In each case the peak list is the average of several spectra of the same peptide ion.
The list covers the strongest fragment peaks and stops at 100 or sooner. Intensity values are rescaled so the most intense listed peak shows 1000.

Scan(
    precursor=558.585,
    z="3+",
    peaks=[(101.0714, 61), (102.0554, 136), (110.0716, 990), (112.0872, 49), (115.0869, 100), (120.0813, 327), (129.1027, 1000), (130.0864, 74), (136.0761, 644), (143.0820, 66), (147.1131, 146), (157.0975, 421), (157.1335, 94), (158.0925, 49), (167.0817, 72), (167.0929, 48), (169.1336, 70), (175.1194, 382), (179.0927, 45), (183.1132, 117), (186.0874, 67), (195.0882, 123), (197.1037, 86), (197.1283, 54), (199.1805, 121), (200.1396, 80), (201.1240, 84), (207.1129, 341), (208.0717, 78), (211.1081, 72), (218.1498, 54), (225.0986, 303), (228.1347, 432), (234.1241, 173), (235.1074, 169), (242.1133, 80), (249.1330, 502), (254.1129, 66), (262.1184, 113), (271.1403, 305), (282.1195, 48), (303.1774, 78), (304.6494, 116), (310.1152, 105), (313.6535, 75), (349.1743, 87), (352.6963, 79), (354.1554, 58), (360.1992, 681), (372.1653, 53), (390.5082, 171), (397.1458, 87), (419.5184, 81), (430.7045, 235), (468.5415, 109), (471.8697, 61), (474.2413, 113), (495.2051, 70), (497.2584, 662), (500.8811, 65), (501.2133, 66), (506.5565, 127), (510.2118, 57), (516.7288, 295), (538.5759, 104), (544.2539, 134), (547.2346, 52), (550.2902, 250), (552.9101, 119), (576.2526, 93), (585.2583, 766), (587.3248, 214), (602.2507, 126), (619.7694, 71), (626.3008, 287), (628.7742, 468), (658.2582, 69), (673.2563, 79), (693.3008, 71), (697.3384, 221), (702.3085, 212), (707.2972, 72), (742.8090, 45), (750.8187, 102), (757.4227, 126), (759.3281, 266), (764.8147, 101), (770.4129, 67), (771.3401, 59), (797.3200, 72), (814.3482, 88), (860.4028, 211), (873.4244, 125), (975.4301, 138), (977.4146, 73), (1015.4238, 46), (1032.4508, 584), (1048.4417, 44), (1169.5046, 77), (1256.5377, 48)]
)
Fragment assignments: y1 +R at 175.12 | y2 +Q at 303.18 | y3 +G at 360.20 | y4 +H at 497.26 | y4²⁺ at 249.13 | y5 +E at 626.30 | y5²⁺ at 313.65 | y6 +A at 697.34 | y6²⁺ at 349.17 | y7 +Y at 860.40 | y7²⁺ at 430.70 | y8 +D at 975.43 | y9 +G at 1032.45 | y9²⁺ at 516.73 | y10 +H at 1169.50 | y10²⁺ at 585.26 | y11 +S at 1256.54 | y11²⁺ at 628.77 | y11³⁺ at 419.52 | y12²⁺ +F at 702.31 | y12³⁺ at 468.54 | y13²⁺ +N at 759.33 | y13³⁺ at 506.56 | b1 +[Carbamyl]-L at 157.10 | b2 +N at 271.14 | b7 at 814.35 | b8 +Y at 977.41 | b9 +A at 1048.44 | y1-NH3 at 158.09 | y5-H2O²⁺ at 304.65 | y9-NH3 at 1015.42 | y10-H2O²⁺ at 576.25 | y11-H2O²⁺ at 619.77 | y12-H2O²⁺ at 693.30 | y13-NH3²⁺ at 750.82 | b2-NH3 at 254.11 | b7-NH3 at 797.32 | a1 at 129.10 | precursor-NH3³⁺ at 552.91 | internal-HG-CO at 167.09 | internal-GQ at 186.09 | internal-HG at 195.09 | internal-SH-CO at 197.10 | internal-FS-CO at 207.11 | internal-SH at 225.10 | internal-NF-CO at 234.12 | internal-FS at 235.11 | internal-NF at 262.12 | internal-SHG at 282.12 | internal-HGD at 310.12 | internal-FSH-H2O at 354.16 | internal-FSH at 372.17 | internal-SHGD at 397.15 | internal-YAEH at 501.21 | immonium Q at 101.07 | immonium E at 102.06 | immonium H at 110.07 | immonium R-NH3 at 112.09 | immonium F at 120.08 | immonium Y at 136.08
Proposed peptide: [Carbamyl]-LNFSHGDYAEHGQR
How sure: 99%
Modified residues: carbamylation on the N-terminus
Source protein: Pyruvate kinase I (pykF, P0AD61)
Location: 33-46
Order taken from the database: none

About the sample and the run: The sample material stems from Escherichia coli. Fragmentation | HCD.